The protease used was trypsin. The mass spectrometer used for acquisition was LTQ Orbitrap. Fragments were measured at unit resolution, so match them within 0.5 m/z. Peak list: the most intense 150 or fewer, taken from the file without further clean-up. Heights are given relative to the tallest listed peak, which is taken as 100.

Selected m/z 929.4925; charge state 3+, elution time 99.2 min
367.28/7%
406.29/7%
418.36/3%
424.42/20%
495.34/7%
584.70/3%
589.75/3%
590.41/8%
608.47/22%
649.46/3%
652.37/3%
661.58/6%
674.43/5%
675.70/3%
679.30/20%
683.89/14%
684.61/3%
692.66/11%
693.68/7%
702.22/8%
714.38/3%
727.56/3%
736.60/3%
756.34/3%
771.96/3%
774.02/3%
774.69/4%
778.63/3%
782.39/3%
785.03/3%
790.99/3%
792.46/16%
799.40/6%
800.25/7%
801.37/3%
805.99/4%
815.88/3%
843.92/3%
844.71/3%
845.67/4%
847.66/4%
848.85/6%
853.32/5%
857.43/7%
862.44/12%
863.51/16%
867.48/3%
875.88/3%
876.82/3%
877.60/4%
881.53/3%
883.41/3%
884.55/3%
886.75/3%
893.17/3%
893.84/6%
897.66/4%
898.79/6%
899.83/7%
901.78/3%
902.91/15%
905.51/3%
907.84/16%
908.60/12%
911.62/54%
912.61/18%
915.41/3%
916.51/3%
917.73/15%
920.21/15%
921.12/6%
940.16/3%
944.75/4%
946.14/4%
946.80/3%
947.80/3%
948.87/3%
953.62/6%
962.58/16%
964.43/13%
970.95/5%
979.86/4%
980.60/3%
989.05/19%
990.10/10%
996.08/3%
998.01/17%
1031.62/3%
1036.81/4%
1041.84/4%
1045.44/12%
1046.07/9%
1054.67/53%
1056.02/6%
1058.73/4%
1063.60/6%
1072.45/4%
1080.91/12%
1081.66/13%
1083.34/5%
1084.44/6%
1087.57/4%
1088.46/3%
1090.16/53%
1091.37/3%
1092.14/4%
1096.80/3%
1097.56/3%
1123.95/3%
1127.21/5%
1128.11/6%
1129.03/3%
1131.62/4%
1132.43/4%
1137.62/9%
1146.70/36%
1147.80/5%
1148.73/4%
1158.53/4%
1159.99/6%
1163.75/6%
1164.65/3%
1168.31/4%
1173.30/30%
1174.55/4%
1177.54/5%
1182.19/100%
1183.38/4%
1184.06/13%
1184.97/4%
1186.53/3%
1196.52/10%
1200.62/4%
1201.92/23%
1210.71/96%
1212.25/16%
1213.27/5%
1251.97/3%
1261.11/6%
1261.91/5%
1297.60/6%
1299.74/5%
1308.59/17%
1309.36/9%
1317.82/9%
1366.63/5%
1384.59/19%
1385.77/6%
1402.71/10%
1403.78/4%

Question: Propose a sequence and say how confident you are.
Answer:
1) NDANPETHAFVTSPEIVTALAIAGTLK[+6.0201] | confident, 99%

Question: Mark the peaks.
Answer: b23^2 1182.19; b24^2 1210.71; b17^2 911.62; b21^2 1090.16; b20^2 1054.67; b22^2 1146.70; b23-18^2 1173.30; y6 608.47; y4 424.42; y7 679.30; b13 1384.59; b19-18^2 989.05; b19^2 998.01; b26-18^2 1308.59; b18^2 962.58; y9 863.51; y8 792.46; b17-18^2 902.91; b13-18^2 683.89; y10 964.43; b20-18^2 or y11-18 1045.44; b16^2 or b8-17 862.44; y14 1402.71; b11 1196.52; b26^2 1317.82; y14^2 702.22; y3 367.28; y5 495.34; y11 1063.60; b12 1297.60; b13 13C 1385.77; y14 13C 1403.78

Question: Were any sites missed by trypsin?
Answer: None present.

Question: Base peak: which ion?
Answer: m/z 1182.19, ion b23^2, the first 23 residues (NDANPETHAFVTSPEIVTALAIA), charge 2+.

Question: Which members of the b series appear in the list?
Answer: b11, b12, b13, b17, b18, b19, b20, b21, b22, b23, b24 and b26.